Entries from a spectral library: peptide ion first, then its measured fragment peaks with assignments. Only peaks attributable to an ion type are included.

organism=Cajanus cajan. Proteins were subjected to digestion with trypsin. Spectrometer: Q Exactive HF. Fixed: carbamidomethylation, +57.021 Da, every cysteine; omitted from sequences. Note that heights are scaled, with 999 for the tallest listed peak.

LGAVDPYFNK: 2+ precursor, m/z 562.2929
130.086 / 76 [y(1)-NH3]
136.076 / 128 [Imm-Y]
143.118 / 247 [a(2)]
147.113 / 104 [y(1)]
171.113 / 618 [b(2)]
213.087 / 42 [int. DP]
215.103 / 52 [int. VD]
233.129 / 149 [int. PY-CO]
242.150 / 378 [b(3)]
244.129 / 60 [y(2)-NH3]
261.123 / 206 [int. PY]
261.155 / 202 [y(2)]
286.139 / 76 [int. AVD]
334.673 / 45 [y(5)^2+]
376.151 / 113 [int. DPY]
391.197 / 56 [y(3)-NH3]
408.192 / 96 [int. PYF]
408.224 / 288 [y(3)]
522.235 / 83 [int. PYFN]
523.218 / 84 [int. DPYF]
571.288 / 102 [y(4)]
651.316 / 76 [y(5)-NH3]
668.340 / 999 [y(5)]
783.368 / 185 [y(6)]
882.434 / 78 [y(7)]
953.473 / 54 [y(8)]
1010.493 / 208 [y(9)]
Confidence: near certain, 99%

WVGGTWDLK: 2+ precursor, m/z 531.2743
130.086 / 189 [y(1)-NH3]
147.113 / 306 [y(1)]
159.092 / 999 [Imm-W]
258.160 / 788 [a(2)]
260.197 / 415 [y(2)]
375.223 / 190 [y(3)]
561.304 / 120 [y(4)]
719.373 / 119 [y(6)]
758.386 / 99 [y(7)-H2O]
776.393 / 819 [y(7)]
875.462 / 288 [y(8)]
Confidence: near certain, 99%

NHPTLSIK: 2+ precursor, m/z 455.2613
130.086 / 189 [y(1)-NH3]
147.113 / 199 [y(1)]
181.097 / 114 [int. PT-H2O]
199.108 / 88 [int. PT]
201.123 / 74 [int. LS]
224.114 / 136 [a(2)]
235.083 / 999 [b(2)-NH3]
252.109 / 699 [b(2)]
260.196 / 74 [y(2)]
347.229 / 165 [y(3)]
399.224 / 223 [int. PTLS]
460.312 / 86 [y(4)]
561.360 / 89 [y(5)]
632.315 / 104 [b(6)-H2O]
640.403 / 106 [y(6)-H2O]
658.414 / 668 [y(6)]
Confidence: near certain, 99%

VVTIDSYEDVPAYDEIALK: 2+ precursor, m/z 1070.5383
136.076 / 81 [Imm-Y]
147.113 / 56 [y(1)]
169.097 / 68 [int. PA]
171.149 / 212 [a(2)]
187.144 / 216 [int. TI-CO]
199.144 / 270 [b(2)]
201.123 / 67 [int. VT]
215.139 / 120 [int. TI]
260.196 / 51 [y(2)]
282.181 / 304 [b(3)-H2O]
300.192 / 277 [b(3)]
330.166 / 196 [int. TID]
331.234 / 103 [y(3)]
332.160 / 98 [int. PAY]
395.264 / 72 [b(4)-H2O]
408.140 / 85 [int. YED]
444.318 / 89 [y(4)]
447.188 / 211 [int. PAYD]
495.173 / 73 [int. DSYE]
573.361 / 155 [y(5)]
576.230 / 259 [int. PAYDE]
688.389 / 105 [y(6)]
689.315 / 165 [int. PAYDEI]
851.449 / 78 [y(7)]
1019.540 / 999 [y(9)]
1118.609 / 163 [y(10)]
1233.639 / 126 [y(11)]
1362.678 / 162 [y(12)]
1525.751 / 76 [y(13)]
1612.772 / 85 [y(14)]
1727.804 / 120 [y(15)]
Confidence: near certain, 99%

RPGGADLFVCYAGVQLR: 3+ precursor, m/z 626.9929
133.043 / 110 [Imm-C(cam)]
136.076 / 673 [Imm-Y]
155.082 / 342 [int. PG]
175.119 / 206 [y(1)]
399.236 / 109 [y(3)-NH3]
554.268 / 596 [b(6)]
572.351 / 869 [y(5)]
643.390 / 846 [y(6)]
667.352 / 767 [b(7)]
786.427 / 423 [a(8)]
806.452 / 827 [y(7)]
814.420 / 999 [b(8)]
885.494 / 435 [a(9)]
913.492 / 463 [b(9)]
966.483 / 937 [y(8)]
1073.519 / 220 [b(10)]
Confidence: near certain, 99%